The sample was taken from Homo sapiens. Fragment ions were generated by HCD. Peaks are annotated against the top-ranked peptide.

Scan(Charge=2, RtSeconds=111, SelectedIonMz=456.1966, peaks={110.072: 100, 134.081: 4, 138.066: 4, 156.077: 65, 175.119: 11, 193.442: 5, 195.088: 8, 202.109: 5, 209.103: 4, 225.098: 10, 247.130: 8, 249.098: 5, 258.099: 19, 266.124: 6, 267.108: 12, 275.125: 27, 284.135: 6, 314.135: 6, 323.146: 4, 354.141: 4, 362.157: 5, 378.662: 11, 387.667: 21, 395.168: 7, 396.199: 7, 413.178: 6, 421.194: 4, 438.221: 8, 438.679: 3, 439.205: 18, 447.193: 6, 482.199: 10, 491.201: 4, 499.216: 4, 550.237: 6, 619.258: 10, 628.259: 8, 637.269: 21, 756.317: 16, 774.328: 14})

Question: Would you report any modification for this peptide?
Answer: None.

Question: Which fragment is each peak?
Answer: [(156.077, "y1 +H"), (284.135, "y2 +Q"), (413.178, "y3 +E"), (550.237, "y4 +H"), (637.269, "y5 +S"), (774.328, "y6 +H"), (387.667, "y6^2"), (275.125, "b2 +HH"), (362.157, "b3 +S"), (499.216, "b4 +H"), (628.259, "b5 +E"), (756.317, "b6 +Q"), (378.662, "b6^2"), (138.066, "y1-18"), (266.124, "y2-18"), (267.108, "y2-17"), (395.168, "y3-18"), (619.258, "y5-18"), (247.130, "a2"), (447.193, "prec-18^2"), (225.098, "int(HS)"), (354.141, "int(SHE)"), (482.199, "int(SHEQ)"), (491.201, "int(HSHE)"), (110.072, "imm H")]

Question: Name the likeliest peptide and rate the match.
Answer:
  HHSHEQH | high, 99%